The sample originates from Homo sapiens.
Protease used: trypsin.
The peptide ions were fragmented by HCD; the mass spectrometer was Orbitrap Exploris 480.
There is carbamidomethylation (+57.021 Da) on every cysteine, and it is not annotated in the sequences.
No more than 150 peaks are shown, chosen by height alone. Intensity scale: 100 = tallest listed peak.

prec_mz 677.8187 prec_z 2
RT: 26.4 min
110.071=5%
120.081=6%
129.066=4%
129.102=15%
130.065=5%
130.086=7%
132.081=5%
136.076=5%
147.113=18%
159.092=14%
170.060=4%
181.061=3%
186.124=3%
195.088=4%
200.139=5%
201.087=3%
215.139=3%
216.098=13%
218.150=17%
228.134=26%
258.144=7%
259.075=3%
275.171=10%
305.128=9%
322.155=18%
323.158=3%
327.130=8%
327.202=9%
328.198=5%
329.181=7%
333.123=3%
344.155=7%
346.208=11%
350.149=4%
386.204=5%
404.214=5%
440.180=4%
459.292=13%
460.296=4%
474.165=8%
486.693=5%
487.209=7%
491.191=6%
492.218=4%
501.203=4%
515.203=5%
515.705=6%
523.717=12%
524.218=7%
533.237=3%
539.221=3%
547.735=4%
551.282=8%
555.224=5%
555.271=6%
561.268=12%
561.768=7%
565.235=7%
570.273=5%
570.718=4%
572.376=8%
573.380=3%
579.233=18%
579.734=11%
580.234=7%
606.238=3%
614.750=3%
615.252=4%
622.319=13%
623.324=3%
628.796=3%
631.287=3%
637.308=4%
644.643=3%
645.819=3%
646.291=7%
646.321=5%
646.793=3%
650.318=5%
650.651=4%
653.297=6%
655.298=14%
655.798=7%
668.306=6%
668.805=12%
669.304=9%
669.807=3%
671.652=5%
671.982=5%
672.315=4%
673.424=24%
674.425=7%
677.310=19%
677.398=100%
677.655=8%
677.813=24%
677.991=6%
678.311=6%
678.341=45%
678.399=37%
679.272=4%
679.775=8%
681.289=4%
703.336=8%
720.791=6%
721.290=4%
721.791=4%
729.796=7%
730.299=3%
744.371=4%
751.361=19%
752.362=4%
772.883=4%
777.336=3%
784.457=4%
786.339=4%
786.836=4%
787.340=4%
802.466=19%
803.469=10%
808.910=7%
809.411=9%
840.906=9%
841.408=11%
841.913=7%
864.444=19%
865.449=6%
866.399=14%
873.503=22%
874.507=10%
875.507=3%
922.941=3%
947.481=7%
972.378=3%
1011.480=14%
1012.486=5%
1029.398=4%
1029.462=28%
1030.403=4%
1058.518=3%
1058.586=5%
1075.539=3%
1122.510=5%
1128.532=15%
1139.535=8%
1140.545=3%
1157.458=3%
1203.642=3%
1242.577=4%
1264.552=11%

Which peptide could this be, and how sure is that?
TNQM(+15.99)LEAFEQK (99%)

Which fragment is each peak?
120.08	immonium F
129.10	y(1)-H2O
130.09	y(1)-NH3
147.11	y(1)
216.10	b(2)
258.14	y(2)-NH3
275.17	y(2)
327.13	b(3)-NH3
344.16	b(3)
386.20	y(3)-H2O
404.21	y(3)
474.17	b(4)-NH3
491.19	b(4)
551.28	y(4)
561.27	y(9)-H2O^2
561.77	y(9)-H2O^2 13C
570.27	y(9)^2
622.32	y(5)
623.32	y(5) 13C
645.82	precursor-CH4SO^2
646.32	precursor-CH4SO^2 13C
751.36	y(6)
752.36	y(6) 13C
786.34	b(7)-H2O
787.34	b(7)-H2O 13C
864.44	y(7)
865.45	y(7) 13C
947.48	y(8)-CH4SO
1011.48	y(8)
1012.49	y(8) 13C
1075.54	y(9)-CH4SO
1122.51	y(9)-NH3
1139.54	y(9)
1140.55	y(9) 13C
Apparently also in the isolation window: WYHGHM(+15.99)SGGQAETLLQAK, 3+, precursor 677.32. Ions: y(2) 218.15, y(3) 346.21, b(2) 350.15, y(4) 459.29, b(3) 487.21, y(5) 572.38, y(6) 673.42, b(5) 681.29, y(7) 802.47, y(8) 873.50, b(8) 972.38, b(9) 1029.40, y(10) 1058.59, b(10) 1157.46